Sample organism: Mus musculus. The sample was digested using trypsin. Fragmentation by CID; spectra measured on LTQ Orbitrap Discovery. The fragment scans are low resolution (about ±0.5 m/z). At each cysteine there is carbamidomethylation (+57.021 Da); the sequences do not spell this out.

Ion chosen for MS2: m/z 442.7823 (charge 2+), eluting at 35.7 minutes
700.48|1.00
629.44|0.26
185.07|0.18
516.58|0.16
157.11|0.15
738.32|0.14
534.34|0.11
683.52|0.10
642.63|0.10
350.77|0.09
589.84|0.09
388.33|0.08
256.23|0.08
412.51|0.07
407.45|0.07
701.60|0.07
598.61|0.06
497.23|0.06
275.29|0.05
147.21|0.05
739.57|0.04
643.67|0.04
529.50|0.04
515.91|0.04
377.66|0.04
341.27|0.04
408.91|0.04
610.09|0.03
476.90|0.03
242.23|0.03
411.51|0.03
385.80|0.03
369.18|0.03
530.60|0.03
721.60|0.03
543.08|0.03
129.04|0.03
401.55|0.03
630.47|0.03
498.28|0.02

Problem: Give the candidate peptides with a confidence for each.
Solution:
1) LAALQIQK, probability 99%

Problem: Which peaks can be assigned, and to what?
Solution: y1-H2O (129.04); y1 (147.21); a2 (157.11); b2 (185.07); b3 (256.23); y2 (275.29); a4 (341.27); y6²⁺ (350.77); b4 (369.18); y3 (388.33); b5 (497.23); b5 iso1 (498.28); y4 (516.58); y5 (629.44); y5 iso1 (630.47); y6-NH3 (683.52); y6 (700.48); y6 iso1 (701.60); b7-NH3 (721.60); b7 (738.32)

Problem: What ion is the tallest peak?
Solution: m/z 700.48, ion y6, the last 6 residues (ALQIQK), charge 1+.

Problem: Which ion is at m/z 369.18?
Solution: What appears at m/z 369.18 is b4, namely the first 4 residues (LAAL), charge 1+.

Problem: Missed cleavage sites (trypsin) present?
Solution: None.